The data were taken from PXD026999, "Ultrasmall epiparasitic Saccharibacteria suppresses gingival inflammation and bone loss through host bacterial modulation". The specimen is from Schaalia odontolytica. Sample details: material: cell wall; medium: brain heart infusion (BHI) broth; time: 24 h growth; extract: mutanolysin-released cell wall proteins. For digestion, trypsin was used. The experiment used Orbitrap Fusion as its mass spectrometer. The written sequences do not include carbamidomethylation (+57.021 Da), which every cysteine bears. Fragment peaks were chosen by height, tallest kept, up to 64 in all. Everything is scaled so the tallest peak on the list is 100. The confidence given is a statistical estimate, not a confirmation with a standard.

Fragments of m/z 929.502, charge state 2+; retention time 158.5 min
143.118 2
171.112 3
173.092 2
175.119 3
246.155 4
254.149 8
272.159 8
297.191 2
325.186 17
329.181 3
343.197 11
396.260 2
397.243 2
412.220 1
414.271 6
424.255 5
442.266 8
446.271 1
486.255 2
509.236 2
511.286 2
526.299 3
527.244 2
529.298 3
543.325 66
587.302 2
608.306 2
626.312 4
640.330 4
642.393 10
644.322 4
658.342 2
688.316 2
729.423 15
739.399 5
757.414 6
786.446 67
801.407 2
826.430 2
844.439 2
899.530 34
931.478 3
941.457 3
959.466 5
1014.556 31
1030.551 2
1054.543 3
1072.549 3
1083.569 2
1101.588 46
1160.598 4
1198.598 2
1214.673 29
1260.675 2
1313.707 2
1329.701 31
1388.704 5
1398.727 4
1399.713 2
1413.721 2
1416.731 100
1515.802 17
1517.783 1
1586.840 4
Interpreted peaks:
m/z 175.12: y1 +R
m/z 246.16: y2 +A
m/z 446.27: y4 +SI
m/z 543.33: y5 +P
m/z 642.39: y6 +V
m/z 729.42: y7 +S
m/z 786.45: y8 +G
m/z 899.53: y9 +I
m/z 1014.56: y10 +D
m/z 1101.59: y11 +S
m/z 1214.67: y12 +L
m/z 1329.70: y13 +D
m/z 1416.73: y14 +S
m/z 1515.80: y15 +V
m/z 1586.84: y16 +A
m/z 171.11: b2 +GL
m/z 272.16: b3 +T
m/z 343.20: b4 +A
m/z 442.27: b5 +V
m/z 529.30: b6 +S
m/z 644.32: b7 +D
m/z 757.41: b8 +L
m/z 844.44: b9 +S
m/z 959.47: b10 +D
m/z 1072.55: b11 +I
m/z 526.30: y5-NH3
m/z 1083.57: y11-H2O
m/z 1398.73: y14-H2O
m/z 1399.71: y14-NH3
m/z 254.15: b3-H2O
m/z 325.19: b4-H2O
m/z 424.26: b5-H2O
m/z 511.29: b6-H2O
m/z 626.31: b7-H2O
m/z 739.40: b8-H2O
m/z 826.43: b9-H2O
m/z 941.46: b10-H2O
m/z 1054.54: b11-H2O
m/z 1198.60: b13-H2O
m/z 143.12: a2
m/z 414.27: a5
m/z 931.48: a10
m/z 173.09: TA internal
m/z 397.24: VPSI internal
Proposed sequence: GLTAVSDLSDIGSVPSIAR
Confidence in the match: high
Modifications: none
Monoisotopic mass: 1856.9844 Da
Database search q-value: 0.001
Measured neutral mass: 1856.989 Da
Residues the ladder does not order: G1-L2, S16-I17